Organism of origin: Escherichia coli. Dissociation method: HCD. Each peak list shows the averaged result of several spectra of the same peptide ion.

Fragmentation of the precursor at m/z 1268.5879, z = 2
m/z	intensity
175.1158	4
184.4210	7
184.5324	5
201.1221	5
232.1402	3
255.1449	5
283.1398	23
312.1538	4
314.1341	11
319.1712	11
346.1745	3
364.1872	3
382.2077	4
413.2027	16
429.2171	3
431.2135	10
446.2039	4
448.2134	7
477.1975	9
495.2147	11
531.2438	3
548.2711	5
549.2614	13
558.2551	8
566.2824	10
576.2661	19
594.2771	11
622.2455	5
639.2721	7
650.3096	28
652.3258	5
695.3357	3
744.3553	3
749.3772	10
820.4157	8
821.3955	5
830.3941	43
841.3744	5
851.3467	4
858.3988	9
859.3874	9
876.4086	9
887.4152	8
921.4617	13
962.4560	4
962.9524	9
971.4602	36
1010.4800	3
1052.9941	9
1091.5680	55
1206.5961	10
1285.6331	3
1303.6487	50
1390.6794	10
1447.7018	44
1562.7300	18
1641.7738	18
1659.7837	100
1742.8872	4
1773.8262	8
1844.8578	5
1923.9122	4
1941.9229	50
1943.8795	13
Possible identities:
1) VTETYPAN[Deamidated]PN[Deamidated]GSPN[Deamidated]GITAVTTESGR (prob. 99%)
Intensity explained: 66% | Backbone bonds with an ion: 18 of 24 | Taxon: Escherichia coli | Order not fixed by the main ion series: V1-T2, E3-T4, P6-N8, G15-I16, G24-R25
What each peak is: 201.1221 -> b2+, 232.1402 -> y2+, 312.1538 -> b3-H2O+, 319.1712 -> y3+, 413.2027 -> b4-H2O+, 431.2135 -> b4+, 448.2134 -> y4+, 495.2147 -> int. TETY, 549.2614 -> y5+, 566.2824 -> a5+, 576.2661 -> b5-H2O+, 594.2771 -> b5+, 650.3096 -> y6+, 652.3258 -> y13++, 744.3553 -> b7-H2O+, 749.3772 -> y7+, 820.4157 -> y8+, 821.3955 -> y17-H2O++, 830.3941 -> y17++, 859.3874 -> b8-H2O+, 921.4617 -> y9+, 962.9524 -> y20-H2O++, 1091.5680 -> y11+, 1206.5961 -> y12+, 1285.6331 -> y13-H2O+, 1303.6487 -> y13+, 1390.6794 -> y14+, 1447.7018 -> y15+, 1562.7300 -> y16+, 1641.7738 -> y17-H2O+, 1659.7837 -> y17+